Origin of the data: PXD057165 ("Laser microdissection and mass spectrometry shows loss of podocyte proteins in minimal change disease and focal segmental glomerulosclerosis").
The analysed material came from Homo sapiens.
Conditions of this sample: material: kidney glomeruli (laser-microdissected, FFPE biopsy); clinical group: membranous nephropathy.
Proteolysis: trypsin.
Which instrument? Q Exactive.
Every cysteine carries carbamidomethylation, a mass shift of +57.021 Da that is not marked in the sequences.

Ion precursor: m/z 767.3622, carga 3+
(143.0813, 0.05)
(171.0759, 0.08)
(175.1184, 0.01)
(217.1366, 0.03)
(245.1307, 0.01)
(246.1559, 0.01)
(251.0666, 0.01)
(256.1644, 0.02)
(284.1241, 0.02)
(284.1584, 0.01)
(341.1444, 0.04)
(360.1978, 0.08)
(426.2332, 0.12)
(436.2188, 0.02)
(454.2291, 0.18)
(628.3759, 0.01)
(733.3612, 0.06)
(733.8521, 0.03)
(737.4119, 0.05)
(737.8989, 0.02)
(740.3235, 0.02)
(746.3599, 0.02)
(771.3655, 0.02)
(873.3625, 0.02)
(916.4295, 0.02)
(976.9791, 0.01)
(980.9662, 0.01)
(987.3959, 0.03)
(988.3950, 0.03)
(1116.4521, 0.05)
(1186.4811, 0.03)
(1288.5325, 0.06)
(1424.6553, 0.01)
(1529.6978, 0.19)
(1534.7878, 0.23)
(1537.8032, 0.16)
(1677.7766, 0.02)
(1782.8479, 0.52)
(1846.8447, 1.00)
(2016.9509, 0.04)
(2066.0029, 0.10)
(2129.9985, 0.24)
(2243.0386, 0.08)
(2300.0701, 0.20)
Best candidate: GP[Oxidation]P[Oxidation]GLP[Oxidation]GFP[Oxidation]GSP[Oxidation]GPM[Oxidation]GIRGDQGR
Reliability: 25%
Competing matches: GP[Oxidation]P[Oxidation]GLP[Oxidation]GFP[Oxidation]GSP[Oxidation]GP[Oxidation]MGIRGDQGR (confidence 10%); something else (confidence 65%)
Matched peaks for the first candidate:
y1: 175.12
y3: 360.20
y15: 1529.70
y18: 1846.84
y20: 2016.95
y21: 2130.00
y22: 2243.04
b2: 171.08
b3: 284.12
b4: 341.14
b5: 454.23
b8: 771.37
y18-CH4SO: 1782.85
y21-CH4SO: 2066.00
b5-H2O: 436.22
a2: 143.08
a5: 426.23
parent: 2300.07
internal P[Oxidation]GL: 284.16